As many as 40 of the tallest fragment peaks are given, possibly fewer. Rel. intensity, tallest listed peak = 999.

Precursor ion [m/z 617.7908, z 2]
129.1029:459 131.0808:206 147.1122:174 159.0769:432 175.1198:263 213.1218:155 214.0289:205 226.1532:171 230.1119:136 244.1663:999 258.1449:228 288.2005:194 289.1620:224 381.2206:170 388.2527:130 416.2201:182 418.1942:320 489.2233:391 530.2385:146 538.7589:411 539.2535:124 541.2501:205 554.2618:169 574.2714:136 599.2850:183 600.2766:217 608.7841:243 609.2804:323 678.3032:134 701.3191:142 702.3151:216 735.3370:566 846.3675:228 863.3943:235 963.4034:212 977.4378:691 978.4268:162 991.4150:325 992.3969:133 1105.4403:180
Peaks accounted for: y1-H2O 129.1029; a2 131.0808; y1 147.1122; b2 159.0769; y2-H2O 226.1532; y2 244.1663; b3 258.1449; y3 381.2206; y8++ 489.2233; y9-NH3++ 530.2385; y9++ 538.7589; b6-H2O 539.2535; y4 541.2501; y10++ 574.2714; precursor-H2O++ 608.7841; precursor-NH3++ 609.2804; y5 678.3032; y6 735.3370; y7-NH3 846.3675; y7 863.3943; y8 977.4378; b9 991.4150
Best candidate: SAVNQGHC[Carbamidomethyl]HPK [confident]
Modified residues: carbamidomethylation on C8
Monoisotopic mass: 1233.5673 Da
Precursor mass error: -0.2 ppm
Backbone bonds with an ion: 10 of 10
From protein: Ornithine aminotransferase, mitochondrial isoform X1 (oat, A0AC58GW67)
Protein positions: 91-101
Precursor neutral mass: 1233.567 Da

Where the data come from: Sample source (organism): Danio rerio. Sample conditions: material: gastrointestinal tract. The sample was digested using trypsin. Acquisition details: instrument Q Exactive HF, fragmentation HCD.